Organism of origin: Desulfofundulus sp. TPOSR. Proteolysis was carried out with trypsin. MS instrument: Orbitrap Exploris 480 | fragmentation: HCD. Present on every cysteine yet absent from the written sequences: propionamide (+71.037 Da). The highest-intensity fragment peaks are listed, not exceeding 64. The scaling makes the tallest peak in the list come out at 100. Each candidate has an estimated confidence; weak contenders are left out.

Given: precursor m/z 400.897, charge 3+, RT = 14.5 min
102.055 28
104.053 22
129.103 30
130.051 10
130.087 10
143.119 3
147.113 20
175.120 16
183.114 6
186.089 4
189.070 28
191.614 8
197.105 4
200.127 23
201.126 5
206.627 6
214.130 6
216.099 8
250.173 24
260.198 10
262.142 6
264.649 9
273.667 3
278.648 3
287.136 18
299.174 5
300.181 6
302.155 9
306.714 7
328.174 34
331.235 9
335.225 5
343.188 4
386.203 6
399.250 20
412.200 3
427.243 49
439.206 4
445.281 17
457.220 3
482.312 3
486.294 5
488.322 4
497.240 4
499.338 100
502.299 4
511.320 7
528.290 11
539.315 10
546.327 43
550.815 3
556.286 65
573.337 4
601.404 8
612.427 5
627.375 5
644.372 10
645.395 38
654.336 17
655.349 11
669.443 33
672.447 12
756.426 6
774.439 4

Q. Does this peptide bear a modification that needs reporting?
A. No modifications to list.

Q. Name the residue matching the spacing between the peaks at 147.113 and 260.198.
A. Here the gap is 113.085, a match for leucine or isoleucine (L/I) with its residue mass of 113.084.

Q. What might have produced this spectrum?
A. GRNVEVTNALK - confident

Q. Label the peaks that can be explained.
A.
m/z 102.06: imm E
m/z 129.10: y1-H2O+
m/z 130.09: y1-NH3+
m/z 147.11: y1+
m/z 197.11: b2-NH3+
m/z 214.13: b2+
m/z 260.20: y2+
m/z 273.67: y5++
m/z 278.65: b5++
m/z 287.14: internal TNA
m/z 299.17: internal NAL
m/z 300.18: a3+
m/z 328.17: b3+
m/z 331.24: y3+
m/z 386.20: internal VTNA
m/z 399.25: a4+
m/z 427.24: b4+
m/z 445.28: y4+
m/z 528.29: a5+
m/z 546.33: y5+
m/z 556.29: b5+
m/z 645.40: y6+
m/z 655.35: b6+
m/z 756.43: y7-H2O+
m/z 774.44: y7+

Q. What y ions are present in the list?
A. y1, y2, y3, y4, y5, y6 and y7.

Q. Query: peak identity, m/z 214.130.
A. It is b2+ at m/z 214.130: the first 2 residues (GR), charge 1+.